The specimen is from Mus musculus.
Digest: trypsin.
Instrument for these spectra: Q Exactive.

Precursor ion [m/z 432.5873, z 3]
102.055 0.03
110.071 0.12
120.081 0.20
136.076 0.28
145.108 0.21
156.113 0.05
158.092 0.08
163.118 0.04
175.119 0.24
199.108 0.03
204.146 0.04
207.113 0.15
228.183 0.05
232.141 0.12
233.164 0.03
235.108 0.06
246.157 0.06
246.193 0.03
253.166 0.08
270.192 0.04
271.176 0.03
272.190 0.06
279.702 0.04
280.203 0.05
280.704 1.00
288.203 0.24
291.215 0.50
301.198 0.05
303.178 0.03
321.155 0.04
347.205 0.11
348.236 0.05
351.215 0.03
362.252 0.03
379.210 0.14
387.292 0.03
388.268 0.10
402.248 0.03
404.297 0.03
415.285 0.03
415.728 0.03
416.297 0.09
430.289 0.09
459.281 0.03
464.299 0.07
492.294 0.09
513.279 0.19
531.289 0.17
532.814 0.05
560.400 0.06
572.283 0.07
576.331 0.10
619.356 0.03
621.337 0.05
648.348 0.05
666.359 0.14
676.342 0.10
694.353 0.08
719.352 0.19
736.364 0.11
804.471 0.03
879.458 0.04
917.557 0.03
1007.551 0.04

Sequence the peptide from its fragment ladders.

The precursor is at m/z 432.5873, its charge is 3+, and its neutral mass is 1294.740 Da.

y ladder (C-terminus first), start = water + proton (19.018):
y1 291.215: +272.197 = K(+144.10)
y3 560.400: +269.185 = a gap consistent with L/I + R
y5 804.471: +244.071 = a gap consistent with D + E, or M(+15.99) + P
y6 917.557: +113.086 = L/I
Taking the last y ion from MH+ leaves 378.19 = a gap consistent with A + Y, or F + S, after taking off the terminal +144.10

Starting from a proton (1.007), the b series reads from the N-terminus:
b1 232.141: +231.134 = S with the terminal +144.10
b2 379.210: +147.069 = F
b3 492.294: +113.084 = L/I
b4 621.337: +129.043 = E
b5 736.364: +115.027 = D
Taking water and the last b ion from MH+ leaves 541.37 = a gap, not read here

Sequence with mass gaps: [iTRAQ4plex]-SFLED[gap 269.185]K[iTRAQ4plex]. L is written for L/I.

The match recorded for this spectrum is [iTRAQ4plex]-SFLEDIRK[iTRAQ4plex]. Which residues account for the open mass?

269.185: IR, 269.185 by calculation
Whole peptide: calculated 1294.749 Da, measured 1294.740.

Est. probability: 90%
Peaks accounted for: 102.055 is imm E; 120.081 is imm F; 145.108 is tag ion; 204.146 is a1; 232.141 is b1; 270.192 is int. IR; 272.190 is y3-NH3++; 280.704 is y3++; 291.215 is y1; 351.215 is a2; 379.210 is b2; 430.289 is y2-NH3; 459.281 is y6++; 464.299 is a3; 492.294 is b3; 532.814 is y7++; 560.400 is y3; 621.337 is b4; 736.364 is b5; 804.471 is y5; 917.557 is y6